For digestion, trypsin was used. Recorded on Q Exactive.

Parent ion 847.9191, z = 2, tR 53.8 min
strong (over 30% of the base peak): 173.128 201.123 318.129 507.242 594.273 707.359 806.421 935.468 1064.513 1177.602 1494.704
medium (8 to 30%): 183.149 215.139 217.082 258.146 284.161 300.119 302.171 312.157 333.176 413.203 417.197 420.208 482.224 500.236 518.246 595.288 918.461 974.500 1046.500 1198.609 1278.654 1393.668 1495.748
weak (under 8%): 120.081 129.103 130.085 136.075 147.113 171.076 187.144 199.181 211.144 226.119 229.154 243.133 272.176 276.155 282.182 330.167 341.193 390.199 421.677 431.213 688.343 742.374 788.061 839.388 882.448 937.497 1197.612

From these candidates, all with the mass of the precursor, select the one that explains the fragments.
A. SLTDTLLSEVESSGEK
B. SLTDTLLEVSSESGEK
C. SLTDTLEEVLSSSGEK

Option C, SLTDTLEEVLSSSGEK. b and y ions with a match: 14 for A, 13 for B and 18 for C.

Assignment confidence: 99%
Explained peaks:
ion	m/z
y1-18	129.103
y1-17	130.085
y1	147.113
a2	173.128
int(LT-28)	187.144
b2	201.123
int(LT)	215.139
int(TD)	217.082
int(LE)	243.133
y2-18	258.146
y2	276.155
b3-18	284.161
int(TDT-18)	300.119
b3	302.171
int(LTD-18)	312.157
int(TDT)	318.129
int(LTD)	330.167
y3	333.176
b4	417.197
y4	420.208
int(LTDT)	431.213
b5-18	500.236
y5	507.242
b5	518.246
y6	594.273
y7	707.359
y8	806.421
y9	935.468
y10-18	1046.500
y10	1064.513
y11	1177.602
y12	1278.654
y13	1393.668
y14	1494.704